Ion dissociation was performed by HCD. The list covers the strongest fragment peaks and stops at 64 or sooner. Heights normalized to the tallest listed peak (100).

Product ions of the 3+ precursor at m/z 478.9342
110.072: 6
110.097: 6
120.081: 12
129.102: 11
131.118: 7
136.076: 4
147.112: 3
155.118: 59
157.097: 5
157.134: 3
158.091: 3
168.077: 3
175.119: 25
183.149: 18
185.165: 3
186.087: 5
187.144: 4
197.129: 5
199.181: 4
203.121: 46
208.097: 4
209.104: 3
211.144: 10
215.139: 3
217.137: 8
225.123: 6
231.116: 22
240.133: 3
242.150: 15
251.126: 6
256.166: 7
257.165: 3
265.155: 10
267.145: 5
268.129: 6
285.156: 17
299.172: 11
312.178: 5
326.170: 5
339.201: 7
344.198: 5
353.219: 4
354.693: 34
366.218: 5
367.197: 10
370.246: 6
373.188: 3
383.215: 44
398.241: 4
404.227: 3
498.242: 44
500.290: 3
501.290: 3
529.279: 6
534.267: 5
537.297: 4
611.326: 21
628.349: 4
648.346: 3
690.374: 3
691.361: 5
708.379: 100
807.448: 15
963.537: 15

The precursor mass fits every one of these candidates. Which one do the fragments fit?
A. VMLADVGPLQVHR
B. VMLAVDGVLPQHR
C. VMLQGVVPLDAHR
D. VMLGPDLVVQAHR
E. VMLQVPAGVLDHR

Chosen: C (VMLQGVVPLDAHR).

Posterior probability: 0.99
Peaks accounted for:
y6 708.379
a2 203.121
y4 498.242
y3 383.215
y6²⁺ 354.693
y1 175.119
b2 231.116
y5 611.326
int(PL-CO) 183.149
int(QGV) 285.156
int(LQ) 242.150
y9 963.537
y7 807.448
int(GV-CO) 129.102
int(LQG) 299.172
int(PL) 211.144
int(GVV) 256.166
b5 529.279
immonium H 110.072
int(PLD) 326.170
int(GV) 157.097
int(VP) 197.129
int(QG) 186.087
y2 312.178
b3 344.198
int(PLDAH) 534.267
b6 628.349
int(LQGV) 398.241
y10-H2O²⁺ 537.297
int(GVVP) 353.219
y1-NH3 158.091
y6-H2O 690.374
int(AH) 209.104
y7²⁺ 404.227
int(MLQ) 373.188